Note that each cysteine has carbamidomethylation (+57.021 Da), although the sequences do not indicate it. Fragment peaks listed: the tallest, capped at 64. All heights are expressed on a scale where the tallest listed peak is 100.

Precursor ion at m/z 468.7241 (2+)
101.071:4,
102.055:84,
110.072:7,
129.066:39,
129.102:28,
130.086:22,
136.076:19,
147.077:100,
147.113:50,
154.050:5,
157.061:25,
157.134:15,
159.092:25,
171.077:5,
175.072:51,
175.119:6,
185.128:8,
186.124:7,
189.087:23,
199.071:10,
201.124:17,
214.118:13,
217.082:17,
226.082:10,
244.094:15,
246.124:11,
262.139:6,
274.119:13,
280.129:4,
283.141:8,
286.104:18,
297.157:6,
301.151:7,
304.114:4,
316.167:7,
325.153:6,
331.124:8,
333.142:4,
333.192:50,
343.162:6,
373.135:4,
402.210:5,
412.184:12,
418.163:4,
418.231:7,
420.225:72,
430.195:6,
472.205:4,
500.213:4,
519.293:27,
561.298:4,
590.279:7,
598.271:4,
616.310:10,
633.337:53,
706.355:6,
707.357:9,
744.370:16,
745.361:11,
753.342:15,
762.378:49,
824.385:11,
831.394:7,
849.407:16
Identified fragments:
ion	m/z
imm(E)	102.055
y1-H2O	129.102
y1-NH3	130.086
a2	147.077
y1	147.113
b2-H2O	157.061
imm(W)	159.092
b2	175.072
int NV-CO	186.124
int SE-CO	189.087
int SE-H2O	199.071
int NV	214.118
int SE	217.082
int EN-H2O	226.082
int EN	244.094
int SW-CO	246.124
int SW	274.119
int NVS-H2O	283.141
b3-H2O	286.104
int NVS	301.151
b3	304.114
y2-NH3	316.167
int ENV-H2O	325.153
int SEN	331.124
y2	333.192
int ENV	343.162
y3-H2O	402.210
y3	420.225
int SENV	430.195
y4	519.293
y5-NH3	616.310
y5	633.337
y6-H2O	744.370
y6	762.378
y7-H2O	831.394
y7	849.407
Matches:
#1 SSENVSWK [99%]
Theoretical neutral mass: 935.4349 Da
Error: -1.3 ppm
Matched intensity: 78%
Bond coverage: 7 of 7
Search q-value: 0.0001
Neutral mass: 935.434 Da

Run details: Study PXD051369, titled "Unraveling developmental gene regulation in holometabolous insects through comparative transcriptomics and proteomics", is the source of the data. The sample was sourced from Bombyx mori. Conditions of this sample: material: whole animal; time: egg, freshly laid (white); stage: egg. For digestion, trypsin was used. The mass spectrometer used was Orbitrap Exploris 480, with HCD as the fragmentation method.